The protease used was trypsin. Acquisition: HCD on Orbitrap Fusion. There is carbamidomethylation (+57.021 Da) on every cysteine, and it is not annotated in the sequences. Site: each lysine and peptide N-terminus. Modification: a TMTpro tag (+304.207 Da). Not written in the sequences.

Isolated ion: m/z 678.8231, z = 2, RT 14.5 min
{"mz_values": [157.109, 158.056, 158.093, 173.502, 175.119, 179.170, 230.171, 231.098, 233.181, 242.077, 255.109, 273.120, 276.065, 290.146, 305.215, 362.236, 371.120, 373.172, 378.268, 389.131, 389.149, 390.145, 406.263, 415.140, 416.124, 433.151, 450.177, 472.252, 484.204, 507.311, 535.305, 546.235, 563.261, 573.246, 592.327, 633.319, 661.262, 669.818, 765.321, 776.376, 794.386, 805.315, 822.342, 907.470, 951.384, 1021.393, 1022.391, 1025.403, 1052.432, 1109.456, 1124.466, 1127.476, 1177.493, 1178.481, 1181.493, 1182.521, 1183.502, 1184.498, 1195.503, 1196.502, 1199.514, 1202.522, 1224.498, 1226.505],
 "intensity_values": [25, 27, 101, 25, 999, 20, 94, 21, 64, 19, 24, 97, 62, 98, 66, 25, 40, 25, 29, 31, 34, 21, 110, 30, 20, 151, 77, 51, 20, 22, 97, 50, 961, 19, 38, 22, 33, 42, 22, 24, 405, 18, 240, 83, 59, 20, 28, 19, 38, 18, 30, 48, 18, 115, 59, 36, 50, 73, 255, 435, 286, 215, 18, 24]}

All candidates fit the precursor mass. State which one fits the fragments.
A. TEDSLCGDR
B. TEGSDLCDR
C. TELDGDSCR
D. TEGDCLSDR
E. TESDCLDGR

TEGSDLCDR, labeled B.

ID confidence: confident, 99%
What each peak is: y1 175.119 | y2 290.146 | y3 450.177 | y4 563.261 | y6 765.321 | y7 822.342 | y8 951.384 | b1 406.263 | b2 535.305 | b3 592.327 | b5 794.386 | b6 907.470 | b8 1182.521 | y1-H2O 157.109 | y1-NH3 158.093 | y2-NH3 273.120 | y3-NH3 433.151 | y4-NH3 546.235 | y5-NH3 661.262 | y7-NH3 805.315 | b5-H2O 776.376 | a1 378.268 | a2 507.311 | parent-H2O++ 669.818 | int CD 276.065 | int GSDL 373.172 | int EGSD 389.131 | int DLC 389.149 | intact tag 305.215